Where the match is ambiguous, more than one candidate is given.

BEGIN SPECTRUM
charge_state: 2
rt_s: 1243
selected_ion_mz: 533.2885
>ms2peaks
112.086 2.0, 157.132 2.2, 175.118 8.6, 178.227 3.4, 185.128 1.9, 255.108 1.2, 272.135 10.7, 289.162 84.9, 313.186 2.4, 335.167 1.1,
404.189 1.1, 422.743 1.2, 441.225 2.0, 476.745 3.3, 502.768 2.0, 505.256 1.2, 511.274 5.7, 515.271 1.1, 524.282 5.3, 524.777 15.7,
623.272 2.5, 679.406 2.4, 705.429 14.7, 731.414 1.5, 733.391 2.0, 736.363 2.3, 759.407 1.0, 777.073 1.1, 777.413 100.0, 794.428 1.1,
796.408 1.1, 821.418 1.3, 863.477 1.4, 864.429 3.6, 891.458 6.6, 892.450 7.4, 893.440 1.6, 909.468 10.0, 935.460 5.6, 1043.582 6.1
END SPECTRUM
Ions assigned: -
Call: no confident match

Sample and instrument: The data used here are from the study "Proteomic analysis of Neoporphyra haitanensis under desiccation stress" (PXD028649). Sample origin: Pyropia haitanensis. Conditions of this sample: material: thalli; treatment: desiccation to 5% relative water content. Proteins were proteolysed with trypsin. Which instrument and fragmentation? Orbitrap Fusion Lumos and HCD.